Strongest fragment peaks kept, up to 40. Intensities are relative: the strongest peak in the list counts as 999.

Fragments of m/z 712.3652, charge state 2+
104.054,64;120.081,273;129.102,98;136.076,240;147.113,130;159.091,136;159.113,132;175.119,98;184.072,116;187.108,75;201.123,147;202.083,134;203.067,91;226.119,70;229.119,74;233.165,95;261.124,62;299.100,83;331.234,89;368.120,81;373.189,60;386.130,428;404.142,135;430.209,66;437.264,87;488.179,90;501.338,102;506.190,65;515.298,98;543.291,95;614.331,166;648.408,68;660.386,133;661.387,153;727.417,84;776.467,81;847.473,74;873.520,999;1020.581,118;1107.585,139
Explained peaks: 120.081: imm(F), 129.102: y1-H2O, 147.113: y1, 184.072: int SN-H2O, 202.083: int SN, 203.067: b2, 226.119: int PGA, 299.100: b3-H2O, 331.234: y3, 373.189: int FPGA, 386.130: b4-H2O, 404.142: b4, 430.209: int PGAFG, 437.264: y9^2, 501.338: y5, 543.291: int PGAFGL, 648.408: y6, 776.467: y8, 873.520: y9, 1020.581: y10
Likeliest peptide: DSNSFPGAFGLALK 0.99
PTMs: none; Elemental formula: C65H98N16O20; Bond coverage: 8 of 13; Protein: SH2 domain-containing protein (DPMN_187075, A0A9D4DNT6); Residues: 250-263; Precursor neutral mass: 1422.716 Da; Residues the ladder does not order: D1-S2, N3-S4, G7-A8, G10-L11, A12-L13

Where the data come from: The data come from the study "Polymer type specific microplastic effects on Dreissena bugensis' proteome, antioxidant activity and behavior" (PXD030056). The material is from Dreissena rostriformis bugensis. Digestive gland lysed in urea/thiourea/CHAPS buffer, sonicated, reduced, alkylated and trypsin-digested in solution; nano-LC on PepMap C18 (50 cm) with 170 min gradient; Q Exactive HF-X data-dependent acquisition, top 15. Experimental condition: material: digestive gland. Proteins were cut into peptides with trypsin. MS/MS acquired on Q Exactive HF-X.